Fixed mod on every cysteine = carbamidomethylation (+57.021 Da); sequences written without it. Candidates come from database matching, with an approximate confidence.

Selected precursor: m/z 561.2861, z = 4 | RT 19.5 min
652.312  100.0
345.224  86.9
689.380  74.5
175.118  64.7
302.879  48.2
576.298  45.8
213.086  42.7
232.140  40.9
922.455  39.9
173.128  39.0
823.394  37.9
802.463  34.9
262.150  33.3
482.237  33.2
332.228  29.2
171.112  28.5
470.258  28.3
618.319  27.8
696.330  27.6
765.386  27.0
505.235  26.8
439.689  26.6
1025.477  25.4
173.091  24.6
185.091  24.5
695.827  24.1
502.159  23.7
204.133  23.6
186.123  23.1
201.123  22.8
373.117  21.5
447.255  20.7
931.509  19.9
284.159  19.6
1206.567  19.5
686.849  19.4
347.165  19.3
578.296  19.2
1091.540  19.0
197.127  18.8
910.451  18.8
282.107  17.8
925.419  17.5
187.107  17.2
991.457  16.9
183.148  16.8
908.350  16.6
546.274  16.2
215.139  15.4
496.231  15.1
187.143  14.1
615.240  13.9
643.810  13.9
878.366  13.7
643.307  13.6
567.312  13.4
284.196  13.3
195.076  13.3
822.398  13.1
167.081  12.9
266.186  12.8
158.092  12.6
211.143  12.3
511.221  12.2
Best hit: [Acetyl]-LKGEPLTASPDCEIIEDGKK (confidence 0.75); else LK[Acetyl]GEPLTASPDCEIIEDGKK (confidence 0.10)
Positional isomers that this scan does not fully resolve.
Protein match: Titin (Ttn, A2ASS6) | Position in protein: 13574-13593 | Protein's organism: Mus musculus
Annotated peaks for the leading candidate:
* 332.228 = y3
* 447.255 = y4
* 576.298 = y5
* 689.380 = y6
* 802.463 = y7
* 931.509 = y8
* 1091.540 = y9
* 546.274 = y9^2
* 1206.567 = y10
* 652.312 = y11^2
* 695.827 = y12^2
* 284.196 = b2
* 171.112 = b3^2
* 470.258 = b4
* 567.312 = b5
* 284.159 = b5^2
* 643.307 = y11-18^2
* 266.186 = b2-18
* 373.117 = int(PDC)
* 502.159 = int(PDCE)
* 615.240 = int(PDCEI)
* 643.810 = y11-18^2 isotope
* 696.330 = y12^2 isotope

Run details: The analysed material came from Mus musculus. The protease used was trypsin. Acquisition: HCD on Q Exactive.